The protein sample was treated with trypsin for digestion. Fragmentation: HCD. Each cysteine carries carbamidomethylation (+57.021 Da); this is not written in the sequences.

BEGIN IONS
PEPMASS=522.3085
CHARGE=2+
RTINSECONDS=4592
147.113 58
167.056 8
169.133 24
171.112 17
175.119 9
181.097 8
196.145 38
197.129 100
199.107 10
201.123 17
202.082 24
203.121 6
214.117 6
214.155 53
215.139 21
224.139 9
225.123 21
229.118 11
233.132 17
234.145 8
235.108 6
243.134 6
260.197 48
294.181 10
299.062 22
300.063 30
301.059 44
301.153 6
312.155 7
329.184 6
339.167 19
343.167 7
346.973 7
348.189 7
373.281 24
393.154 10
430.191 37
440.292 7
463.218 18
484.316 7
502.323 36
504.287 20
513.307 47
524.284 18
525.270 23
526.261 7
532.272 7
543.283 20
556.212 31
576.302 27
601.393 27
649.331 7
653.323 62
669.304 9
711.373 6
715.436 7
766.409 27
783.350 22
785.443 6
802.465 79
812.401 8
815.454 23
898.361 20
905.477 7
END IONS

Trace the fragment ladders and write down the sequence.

The precursor at m/z 522.3085, charge 2+, has a neutral mass of 1042.602 Da.

Starting from water plus a proton (19.018), the y series reads from the C-terminus:
y1 147.113: +128.095 = K
y2 260.197: +113.084 = L/I
y3 373.281: +113.084 = L/I
y4 502.323: +129.042 = E
y5 601.393: +99.070 = V
y6 715.436: +114.043 = N
y7 802.465: +87.029 = S
Last y ion to whole peptide (MH+): 241.14 = a gap that may be L/I + Q (this step gives no order)

Putting the steps together: <gap 241.14>SNVELLK. This is not a full sequence. L = Leu or Ile.

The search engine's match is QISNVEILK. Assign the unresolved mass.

The gap of 241.14 is QI, calculated 241.143.
Its calculated mass is 1042.602 Da, and the precursor gives 1042.602.

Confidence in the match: 99%
Peak assignments: y1 +K = 147.113; y2 +L = 260.197; y3 +I = 373.281; y4 +E = 502.323; y5 +V = 601.393; y6 +N = 715.436; y7 +S = 802.465; b3 +QIS = 329.184; y4-H2O = 484.316; y7-NH3 = 785.443; b2-H2O = 224.139; b2-NH3 = 225.123; b3-NH3 = 312.155; b5-H2O = 524.284; b5-NH3 = 525.270; b6-H2O = 653.323; b7-H2O = 766.409; a2 = 214.155; prec-H2O^2 = 513.307; IS internal = 201.123; SN internal = 202.082; NV internal = 214.117; EI-CO internal = 215.139; VE internal = 229.118; EI internal = 243.134; SNV internal = 301.153; SNVE internal = 430.191